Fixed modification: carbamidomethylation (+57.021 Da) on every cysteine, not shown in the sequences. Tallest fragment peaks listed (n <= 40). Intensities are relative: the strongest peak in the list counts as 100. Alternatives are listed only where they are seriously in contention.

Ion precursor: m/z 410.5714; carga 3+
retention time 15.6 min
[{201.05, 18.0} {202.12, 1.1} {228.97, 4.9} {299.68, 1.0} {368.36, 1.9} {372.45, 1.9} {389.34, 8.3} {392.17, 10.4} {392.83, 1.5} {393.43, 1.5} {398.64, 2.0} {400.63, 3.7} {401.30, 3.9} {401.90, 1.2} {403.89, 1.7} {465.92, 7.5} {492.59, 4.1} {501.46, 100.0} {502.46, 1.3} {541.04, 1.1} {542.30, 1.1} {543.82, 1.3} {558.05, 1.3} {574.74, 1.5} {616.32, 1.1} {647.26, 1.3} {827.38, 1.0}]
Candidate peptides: {"DIASNIKNAKR": 0.90}
Theoretical neutral mass: 1228.6888 Da; Matched intensity: 70%; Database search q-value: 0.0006; Observed mass: 1228.692 Da
Interpreted peaks: a_2 201.05 | b_2 228.97 | y_8^2 465.92 | y_9^2 501.46

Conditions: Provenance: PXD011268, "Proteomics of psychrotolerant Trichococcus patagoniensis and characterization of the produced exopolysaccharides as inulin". The specimen is from Trichococcus patagoniensis. Experimental condition: strain: DSM 18806T; material: cells; treatment: growth at 30 °C; extract: French press lysate, in-gel tryptic digest; fraction: gel slice d. Proteins were cut into peptides with trypsin. Spectra were acquired by CID fragmentation; the instrument was LTQ Orbitrap. Fragments were measured at unit resolution, so match them within 0.5 m/z.